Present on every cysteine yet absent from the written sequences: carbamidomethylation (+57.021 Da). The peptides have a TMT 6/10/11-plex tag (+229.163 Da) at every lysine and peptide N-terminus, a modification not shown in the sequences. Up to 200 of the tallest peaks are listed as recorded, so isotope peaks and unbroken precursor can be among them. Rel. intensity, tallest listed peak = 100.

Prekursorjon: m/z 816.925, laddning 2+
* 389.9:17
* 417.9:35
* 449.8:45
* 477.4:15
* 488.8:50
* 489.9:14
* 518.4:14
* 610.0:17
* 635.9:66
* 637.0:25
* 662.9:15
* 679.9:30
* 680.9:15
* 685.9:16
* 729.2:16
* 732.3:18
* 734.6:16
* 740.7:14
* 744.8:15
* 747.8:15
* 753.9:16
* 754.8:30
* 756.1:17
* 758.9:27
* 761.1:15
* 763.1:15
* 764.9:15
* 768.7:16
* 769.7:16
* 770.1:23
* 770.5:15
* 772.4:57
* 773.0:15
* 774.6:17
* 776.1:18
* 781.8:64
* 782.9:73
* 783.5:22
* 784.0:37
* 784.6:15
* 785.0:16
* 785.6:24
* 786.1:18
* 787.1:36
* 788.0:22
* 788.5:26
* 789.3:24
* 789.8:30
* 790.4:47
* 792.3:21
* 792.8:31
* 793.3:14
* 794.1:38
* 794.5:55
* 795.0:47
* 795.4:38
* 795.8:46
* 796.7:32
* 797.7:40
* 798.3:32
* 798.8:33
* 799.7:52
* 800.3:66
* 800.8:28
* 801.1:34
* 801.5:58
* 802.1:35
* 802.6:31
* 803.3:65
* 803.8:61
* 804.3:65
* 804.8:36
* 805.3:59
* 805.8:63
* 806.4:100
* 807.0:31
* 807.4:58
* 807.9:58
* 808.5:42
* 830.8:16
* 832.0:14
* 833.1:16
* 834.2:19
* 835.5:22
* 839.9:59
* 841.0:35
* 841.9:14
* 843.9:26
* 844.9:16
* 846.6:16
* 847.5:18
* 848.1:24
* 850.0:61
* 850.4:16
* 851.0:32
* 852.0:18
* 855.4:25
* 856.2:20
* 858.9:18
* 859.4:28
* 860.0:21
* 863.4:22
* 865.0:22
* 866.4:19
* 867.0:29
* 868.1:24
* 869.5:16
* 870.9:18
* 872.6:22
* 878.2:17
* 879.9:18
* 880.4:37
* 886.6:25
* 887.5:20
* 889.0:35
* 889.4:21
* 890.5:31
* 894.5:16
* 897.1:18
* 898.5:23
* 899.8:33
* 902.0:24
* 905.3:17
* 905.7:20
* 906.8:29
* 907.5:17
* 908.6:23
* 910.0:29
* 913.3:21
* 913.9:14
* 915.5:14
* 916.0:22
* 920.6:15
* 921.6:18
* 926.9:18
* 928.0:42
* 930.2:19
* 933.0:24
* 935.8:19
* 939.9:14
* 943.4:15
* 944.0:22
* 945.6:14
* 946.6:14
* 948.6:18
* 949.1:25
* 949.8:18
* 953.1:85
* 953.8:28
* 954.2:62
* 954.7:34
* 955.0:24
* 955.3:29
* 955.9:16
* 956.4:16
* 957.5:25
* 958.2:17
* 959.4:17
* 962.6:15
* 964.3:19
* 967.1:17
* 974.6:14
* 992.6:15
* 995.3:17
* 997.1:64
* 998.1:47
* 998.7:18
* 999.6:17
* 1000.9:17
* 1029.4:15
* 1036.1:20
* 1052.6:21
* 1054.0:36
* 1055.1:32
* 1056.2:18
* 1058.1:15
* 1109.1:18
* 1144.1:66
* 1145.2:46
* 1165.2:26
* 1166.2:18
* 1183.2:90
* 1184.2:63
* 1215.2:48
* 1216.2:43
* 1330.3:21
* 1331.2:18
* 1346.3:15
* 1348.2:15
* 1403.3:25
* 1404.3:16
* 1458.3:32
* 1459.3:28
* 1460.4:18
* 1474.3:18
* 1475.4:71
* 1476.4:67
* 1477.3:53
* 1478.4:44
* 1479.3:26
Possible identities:
1. GMAFFGLTEFQR [95%]
Theoretical neutral mass: 1631.8333 Da
Share of listed intensity explained: 23%
Bonds covered: 10 of 11
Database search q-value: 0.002
Source protein: Heparan-sulfate 6-O-sulfotransferase 1 (HS6ST1, O60243)
Position in protein: 287-298
Precursor neutral mass: 1631.835 Da
Matched peaks:
389.9	a2
417.9	b2
449.8	y3
488.8	b3
489.9	b3 isotope
635.9	b4
637.0	b4 isotope
679.9	y5
680.9	y5 isotope
764.9	b5-H2O
782.9	b5
807.9	prec-H2O²⁺
839.9	b6
841.0	b6 isotope
850.0	y7
953.1	b7
997.1	y8
998.1	y8 isotope
1036.1	b8-H2O
1144.1	y9
1145.2	y9 isotope
1165.2	b9-H2O
1166.2	b9-H2O isotope
1183.2	b9
1184.2	b9 isotope
1215.2	y10
1216.2	y10 isotope
1330.3	b10
1331.2	b10 isotope
1346.3	y11
1458.3	b11
1459.3	b11 isotope

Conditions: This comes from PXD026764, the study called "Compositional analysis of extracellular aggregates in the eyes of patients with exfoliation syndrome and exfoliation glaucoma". organism=Homo sapiens. Lens capsule and aqueous humor from cataract surgery patients with exfoliation syndrome or exfoliation glaucoma were compared with cataract controls using TMT proteomics. The aim was to define the composition of exfoliation material and find biomarkers. Recorded for this sample: material: lens capsule; fraction: 35% acetonitrile elution step. Proteins were subjected to digestion with trypsin. Note that the data were acquired on Orbitrap Fusion with CID fragmentation. Expect fragment mass errors of up to 0.5 m/z.